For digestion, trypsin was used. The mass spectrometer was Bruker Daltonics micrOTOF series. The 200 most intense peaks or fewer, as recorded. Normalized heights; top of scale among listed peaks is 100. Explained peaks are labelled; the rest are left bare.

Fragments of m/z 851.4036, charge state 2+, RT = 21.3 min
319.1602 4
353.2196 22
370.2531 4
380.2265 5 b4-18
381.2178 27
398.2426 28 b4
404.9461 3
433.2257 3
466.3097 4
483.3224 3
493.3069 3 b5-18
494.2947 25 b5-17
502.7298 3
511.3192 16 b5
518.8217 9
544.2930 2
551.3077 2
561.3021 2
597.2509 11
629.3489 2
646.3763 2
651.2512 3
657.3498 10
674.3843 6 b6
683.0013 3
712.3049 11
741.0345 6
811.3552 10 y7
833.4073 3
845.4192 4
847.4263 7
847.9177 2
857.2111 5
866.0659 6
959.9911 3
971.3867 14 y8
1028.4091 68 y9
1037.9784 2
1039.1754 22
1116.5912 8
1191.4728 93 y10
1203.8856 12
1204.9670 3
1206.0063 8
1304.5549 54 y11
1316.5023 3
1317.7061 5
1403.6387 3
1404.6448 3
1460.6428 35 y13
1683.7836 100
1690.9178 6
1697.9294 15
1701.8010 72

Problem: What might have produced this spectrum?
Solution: QIGVIYGC(+57.02)VDYDGSR
P(correct): 0.99
Other possibilities: nothing close

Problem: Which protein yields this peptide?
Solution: EGF-like domain-containing protein (P43SY_007673, A0AAD5M4S1, Pythium insidiosum), residues 144 to 158.

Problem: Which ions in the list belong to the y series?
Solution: y7, y8, y9, y10, y11 and y13.